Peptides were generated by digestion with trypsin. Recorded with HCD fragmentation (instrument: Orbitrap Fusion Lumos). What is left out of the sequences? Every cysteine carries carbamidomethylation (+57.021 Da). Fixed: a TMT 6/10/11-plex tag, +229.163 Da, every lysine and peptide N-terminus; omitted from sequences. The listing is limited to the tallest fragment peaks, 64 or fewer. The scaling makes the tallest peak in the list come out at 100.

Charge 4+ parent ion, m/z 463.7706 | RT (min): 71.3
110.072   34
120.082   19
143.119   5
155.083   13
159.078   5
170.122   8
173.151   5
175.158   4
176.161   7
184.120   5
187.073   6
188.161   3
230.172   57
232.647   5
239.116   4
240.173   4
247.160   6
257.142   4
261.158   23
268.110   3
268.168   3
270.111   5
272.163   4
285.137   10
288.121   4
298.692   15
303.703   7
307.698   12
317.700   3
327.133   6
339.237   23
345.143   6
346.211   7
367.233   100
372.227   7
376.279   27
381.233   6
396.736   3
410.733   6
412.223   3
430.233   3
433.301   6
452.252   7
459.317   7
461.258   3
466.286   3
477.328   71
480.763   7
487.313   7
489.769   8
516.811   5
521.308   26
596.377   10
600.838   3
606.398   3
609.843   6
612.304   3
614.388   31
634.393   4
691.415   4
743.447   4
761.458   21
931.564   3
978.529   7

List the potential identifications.
* HPGLGETGIFHTK (99%)

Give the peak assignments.
110.07 [Imm-H], 120.08 [Imm-F], 155.08 [internal PG], 159.08 [internal TG], 184.12 [b1++], 187.07 [internal GE], 230.17 [tag ion], 232.65 [b2++], 239.12 [internal HT], 257.14 [internal FH-CO], 261.16 [b3++], 268.17 [internal PGL], 270.11 [internal GET-H2O], 272.16 [internal TGI], 285.14 [internal FH], 288.12 [internal GET], 298.69 [y3-H2O++], 307.70 [y3++], 317.70 [b4++], 339.24 [a1+], 345.14 [internal GETG], 346.21 [b5++], 367.23 [b1+], 372.23 [y4-H2O++], 376.28 [y1+], 381.23 [y4++], 410.73 [b6++], 452.25 [b7-H2O++], 459.32 [y2-H2O+], 461.26 [b7++], 466.29 [y6++], 477.33 [y2+], 480.76 [b8-H2O++], 489.77 [b8++], 516.81 [y7++], 521.31 [b3+], 596.38 [y3-H2O+], 600.84 [y9-H2O++], 606.40 [a4+], 609.84 [y9++], 614.39 [y3+], 634.39 [b4+], 691.42 [b5+], 743.45 [y4-H2O+], 761.46 [y4+], 931.56 [y6+], 978.53 [b8+]